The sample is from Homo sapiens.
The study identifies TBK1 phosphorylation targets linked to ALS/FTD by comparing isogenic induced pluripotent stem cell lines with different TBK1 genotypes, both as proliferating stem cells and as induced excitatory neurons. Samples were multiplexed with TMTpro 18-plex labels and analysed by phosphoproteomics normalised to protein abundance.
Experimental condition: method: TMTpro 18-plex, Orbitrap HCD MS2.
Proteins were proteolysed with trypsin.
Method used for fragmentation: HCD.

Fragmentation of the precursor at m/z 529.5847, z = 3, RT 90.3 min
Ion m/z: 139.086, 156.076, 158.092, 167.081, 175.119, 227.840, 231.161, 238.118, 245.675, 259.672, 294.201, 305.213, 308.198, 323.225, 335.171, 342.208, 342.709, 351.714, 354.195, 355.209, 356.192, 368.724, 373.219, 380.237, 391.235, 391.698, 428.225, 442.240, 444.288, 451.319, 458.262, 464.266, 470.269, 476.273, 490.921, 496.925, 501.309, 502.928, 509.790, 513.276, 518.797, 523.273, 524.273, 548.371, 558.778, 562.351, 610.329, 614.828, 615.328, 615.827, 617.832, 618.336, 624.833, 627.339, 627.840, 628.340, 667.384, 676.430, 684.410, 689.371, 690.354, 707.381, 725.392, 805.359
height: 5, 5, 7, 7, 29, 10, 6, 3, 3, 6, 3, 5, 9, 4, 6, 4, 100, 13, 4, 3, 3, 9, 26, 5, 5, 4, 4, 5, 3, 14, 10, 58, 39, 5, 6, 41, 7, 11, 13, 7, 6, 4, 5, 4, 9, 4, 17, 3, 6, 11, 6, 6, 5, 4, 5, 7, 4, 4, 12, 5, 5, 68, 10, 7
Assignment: (tmtpro)-RGPS(ph)PPAS(ph)PTR
Estimated confidence: confident, 99%
Elemental formula: C55[13C]7H106N18[15N]2O24P2
Monoisotopic mass: 1585.7340 Da
Precursor mass error: -1.1 ppm
Share of listed intensity explained: 53%
Bond coverage: 7 of 10
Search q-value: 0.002
Species: Homo sapiens
Measured neutral mass: 1585.732 Da
Residues whose order the peaks leave open: P5-A7, P9-T10
Fragment assignments:
y(1)+: 175.119
y(3)+: 373.219
y(7)+: 805.359
b(1)++: 231.161
b(2)++: 259.672
b(3)++: 308.198
b(4)++: 391.698
b(7)++: 524.273
y(1)-NH3+: 158.092
y(3)-H2O+: 355.209
y(3)-NH3+: 356.192
y(4)-H3PO4+: 442.240
y(5)-H3PO4+: 513.276
y(6)-H3PO4+: 610.329
y(7)-H3PO4+: 707.381
y(7)-H3PO4++: 354.195
b(2)-NH3+: 501.309
b(4)-H3PO4+: 684.410
b(4)-H3PO4++: 342.709
b(5)-H3PO4++: 391.235
b(8)-H3PO4++: 558.778
precursor-H3PO4+++: 496.925
tag ion: 305.213